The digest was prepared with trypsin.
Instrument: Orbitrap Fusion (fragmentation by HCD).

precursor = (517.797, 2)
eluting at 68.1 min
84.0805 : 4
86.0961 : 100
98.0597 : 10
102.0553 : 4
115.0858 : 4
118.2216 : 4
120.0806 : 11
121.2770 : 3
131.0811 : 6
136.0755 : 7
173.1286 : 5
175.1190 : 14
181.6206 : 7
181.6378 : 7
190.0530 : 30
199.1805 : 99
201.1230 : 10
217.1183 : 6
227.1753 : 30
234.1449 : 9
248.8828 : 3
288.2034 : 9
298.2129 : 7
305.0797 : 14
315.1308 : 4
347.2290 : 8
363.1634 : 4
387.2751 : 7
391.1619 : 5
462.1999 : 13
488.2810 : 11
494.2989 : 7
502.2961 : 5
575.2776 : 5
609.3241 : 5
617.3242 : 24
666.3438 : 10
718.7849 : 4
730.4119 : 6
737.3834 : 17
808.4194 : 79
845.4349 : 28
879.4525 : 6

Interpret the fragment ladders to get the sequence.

With a charge of 2+, the precursor at m/z 517.797 amounts to 1033.579 Da as a neutral molecule.

Beginning at water plus a proton (19.018), read the y ions from the C-terminus:
y2 234.1449: +215.1271 = a gap (could be K + S, in either order)
y3 347.2290: +113.0841 = L/I
y4 494.2989: +147.0699 = F
y5 609.3241: +115.0252 = D
y6 666.3438: +57.0197 = G
y7 737.3834: +71.0396 = A
y8 808.4194: +71.0360 = A
Last y ion to MH+: 226.17 = possibly L/I + L/I

Reading the b ions from the N-terminus, with a proton (1.007) as the start:
b2 227.1753: +226.1680 = possibly L/I + L/I
b3 298.2129: +71.0376 = A

What the steps support is <gap 226.1680>AAGDFL<gap 215.1271>; they leave the rest open. I and L are not distinguished.

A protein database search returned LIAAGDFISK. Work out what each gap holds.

The gap of 226.1680 is LI, calculated 226.168.
The gap of 215.1271 is SK, calculated 215.127.
Whole peptide: calculated 1033.581 Da, measured 1033.579.

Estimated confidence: very high
Matched peaks: K-NH3 immonium at 84.0805, L/I immonium at 86.0961, F immonium at 120.0806, internal-IS-CO at 173.1286, a2+ at 199.1805, internal-IS at 201.1230, y2-NH3+ at 217.1183, b2+ at 227.1753, y2+ at 234.1449, b3+ at 298.2129, internal-AAGD at 315.1308, y3+ at 347.2290, internal-AGDF at 391.1619, y4+ at 494.2989, y5+ at 609.3241, y6+ at 666.3438, y7+ at 737.3834, y8+ at 808.4194